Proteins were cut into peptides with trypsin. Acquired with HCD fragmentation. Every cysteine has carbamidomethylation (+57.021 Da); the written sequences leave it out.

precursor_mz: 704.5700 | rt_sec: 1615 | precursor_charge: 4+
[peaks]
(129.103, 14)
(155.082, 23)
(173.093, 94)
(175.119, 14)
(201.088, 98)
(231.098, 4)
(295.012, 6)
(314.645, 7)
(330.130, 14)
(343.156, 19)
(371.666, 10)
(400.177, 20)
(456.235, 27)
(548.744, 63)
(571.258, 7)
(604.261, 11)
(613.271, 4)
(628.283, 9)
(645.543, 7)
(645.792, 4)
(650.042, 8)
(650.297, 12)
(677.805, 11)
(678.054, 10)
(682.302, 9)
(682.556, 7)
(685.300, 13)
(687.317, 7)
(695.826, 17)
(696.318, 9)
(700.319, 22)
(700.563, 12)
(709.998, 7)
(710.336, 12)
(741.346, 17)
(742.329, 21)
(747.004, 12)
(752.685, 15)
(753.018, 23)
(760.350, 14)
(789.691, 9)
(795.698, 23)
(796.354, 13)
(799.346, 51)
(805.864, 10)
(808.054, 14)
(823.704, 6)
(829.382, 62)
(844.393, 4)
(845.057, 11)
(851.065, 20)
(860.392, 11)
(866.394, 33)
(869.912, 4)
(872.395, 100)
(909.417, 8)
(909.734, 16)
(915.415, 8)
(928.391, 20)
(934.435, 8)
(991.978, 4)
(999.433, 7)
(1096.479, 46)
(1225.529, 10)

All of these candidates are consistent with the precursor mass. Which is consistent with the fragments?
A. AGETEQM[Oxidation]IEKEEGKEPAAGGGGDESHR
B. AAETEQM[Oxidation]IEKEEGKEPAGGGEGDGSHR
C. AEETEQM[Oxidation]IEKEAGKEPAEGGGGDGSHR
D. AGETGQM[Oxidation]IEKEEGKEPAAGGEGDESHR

The answer is C. Compare the matched b and y ions: 2 for A, 13 for B, 30 for C and 3 for D.

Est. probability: 99%
Annotated peaks:
173.093 a2
175.119 y1
201.088 b2
231.098 internal-ET
314.645 y6²⁺
330.130 b3
343.156 y7²⁺
371.666 y8²⁺
400.177 y9²⁺
456.235 y4
548.744 y12²⁺
571.258 y5
604.261 y13-H2O²⁺
613.271 y13²⁺
628.283 y6
685.300 y7
700.319 prec-NH3⁴⁺
709.998 y21³⁺
710.336 y21³⁺ M+1
741.346 y16²⁺
742.329 y8
752.685 y22³⁺
753.018 y22³⁺ M+1
795.698 y23³⁺
799.346 y9
805.864 y17²⁺
829.382 y24³⁺
860.392 b15²⁺
869.912 y18²⁺
872.395 y25³⁺
915.415 y26³⁺
928.391 y10
934.435 y19²⁺
999.433 y11
1096.479 y12
1225.529 y13